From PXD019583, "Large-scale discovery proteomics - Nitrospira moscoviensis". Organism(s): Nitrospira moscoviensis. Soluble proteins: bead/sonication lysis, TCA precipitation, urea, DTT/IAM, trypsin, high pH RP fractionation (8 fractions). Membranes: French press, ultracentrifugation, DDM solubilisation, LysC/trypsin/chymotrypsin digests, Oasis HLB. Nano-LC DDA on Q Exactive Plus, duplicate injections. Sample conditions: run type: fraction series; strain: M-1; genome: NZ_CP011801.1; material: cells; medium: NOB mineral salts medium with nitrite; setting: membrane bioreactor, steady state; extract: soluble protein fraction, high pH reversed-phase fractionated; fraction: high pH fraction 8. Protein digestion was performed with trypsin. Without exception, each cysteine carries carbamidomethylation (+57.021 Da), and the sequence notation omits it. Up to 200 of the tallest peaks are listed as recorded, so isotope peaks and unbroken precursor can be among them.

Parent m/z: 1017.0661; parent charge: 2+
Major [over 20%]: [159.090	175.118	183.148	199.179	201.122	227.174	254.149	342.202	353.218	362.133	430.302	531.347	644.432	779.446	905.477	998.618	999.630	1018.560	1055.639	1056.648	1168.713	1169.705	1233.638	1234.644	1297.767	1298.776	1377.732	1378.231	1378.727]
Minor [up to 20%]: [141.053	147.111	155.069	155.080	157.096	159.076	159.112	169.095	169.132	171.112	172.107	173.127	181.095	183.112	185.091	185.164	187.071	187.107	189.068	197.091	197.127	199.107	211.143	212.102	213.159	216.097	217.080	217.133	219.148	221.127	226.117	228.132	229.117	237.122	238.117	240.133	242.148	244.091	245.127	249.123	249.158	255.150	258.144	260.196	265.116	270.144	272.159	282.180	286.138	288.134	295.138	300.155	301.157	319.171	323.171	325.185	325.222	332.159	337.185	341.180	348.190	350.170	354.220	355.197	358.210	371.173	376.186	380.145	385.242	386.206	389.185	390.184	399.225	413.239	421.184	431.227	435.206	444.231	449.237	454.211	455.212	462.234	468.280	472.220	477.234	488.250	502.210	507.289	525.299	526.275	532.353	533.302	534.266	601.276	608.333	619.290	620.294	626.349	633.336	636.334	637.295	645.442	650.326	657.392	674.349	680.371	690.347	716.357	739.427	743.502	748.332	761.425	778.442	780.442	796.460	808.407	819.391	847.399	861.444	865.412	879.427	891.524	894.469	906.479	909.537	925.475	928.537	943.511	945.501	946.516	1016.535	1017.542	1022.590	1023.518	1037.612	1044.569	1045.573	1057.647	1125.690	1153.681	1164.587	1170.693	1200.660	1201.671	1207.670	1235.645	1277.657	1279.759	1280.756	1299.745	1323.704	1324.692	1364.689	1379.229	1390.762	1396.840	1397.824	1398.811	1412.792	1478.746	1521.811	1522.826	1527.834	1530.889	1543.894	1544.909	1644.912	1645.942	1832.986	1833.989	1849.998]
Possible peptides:
#1 MGVTTFVEIGPGTVLTGLIK | firm, 99%
Calculated monoisotopic mass: 2032.1278 Da
Mass error: -5.0 ppm
Share of listed intensity explained: 32%
Backbone bonds with an ion: 15 of 19
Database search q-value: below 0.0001
Precursor neutral mass: 2032.118 Da
Order not fixed by the main ion series: M1-G2, P11-T13, G17-L18
Peaks accounted for: 147.11 is y1 | 260.20 is y2 | 430.30 is y4 | 531.35 is y5 | 644.43 is y6 | 743.50 is y7 | 998.62 is y10 | 1055.64 is y11 | 1168.71 is y12 | 1297.77 is y13 | 1396.84 is y14 | 1543.89 is y15 | 189.07 is b2 | 288.13 is b3 | 389.19 is b4 | 637.30 is b6 | 865.41 is b8 | 1037.61 is y11-H2O | 1279.76 is y13-H2O | 1280.76 is y13-NH3 | 371.17 is b4-H2O | 472.22 is b5-H2O | 619.29 is b6-H2O | 847.40 is b8-H2O | 212.10 is int. GPG | 240.13 is int. GVT-H2O | 254.15 is int. LTG-H2O | 258.14 is int. GVT | 272.16 is int. LTG | 300.16 is int. EIG | 325.19 is int. IGPG | 332.16 is int. TTF-H2O | 342.20 is int. VEI | 348.19 is int. TFV | 350.17 is int. TTF | 355.20 is int. PGTV | 376.19 is int. FVE | 385.24 is int. LTGL | 449.24 is int. VTTF | 468.28 is int. PGTVL | 477.23 is int. TFVE | 255.15 is int. LTG-H2O+i | 532.35 is y5+i | 620.29 is b6-H2O+i | 1056.65 is y11+i | 1057.65 is y11+2i | 1298.78 is y13+i | 1544.91 is y15+i
Another precursor seems to contribute: NEWGGSLFPMVPGHEIVGVVSQVGQAVTR, 3+, precursor 1017.52. Ions: 175.12 is y1 | 244.09 is b2 | 945.50 is y9 | 1044.57 is y10 | 1200.66 is y12 | 1832.99 is y18